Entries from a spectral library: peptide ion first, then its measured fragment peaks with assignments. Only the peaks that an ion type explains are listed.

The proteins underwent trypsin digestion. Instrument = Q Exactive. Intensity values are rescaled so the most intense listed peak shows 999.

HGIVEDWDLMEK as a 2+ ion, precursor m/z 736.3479
159.092 279 Imm-W
167.093 154 a2
195.088 999 b2
217.082 85 int ED-CO
245.077 69 int ED
258.144 389 y2-H2O
274.118 69 int DW-CO
276.156 235 y2
290.160 391 b3-H2O
302.113 117 int DW
308.171 472 b3
407.188 204 y3
407.242 158 b4
417.139 104 int DWD
520.281 235 y4
536.281 143 b5
635.307 82 y5
651.311 200 b6
821.387 184 y6
934.421 89 b8-H2O
936.408 90 y7
937.416 94 y7 isotope
952.415 624 b8
1065.489 329 b9
1164.517 176 y9
1196.532 68 b10
1334.611 151 y11
Reliability: 99%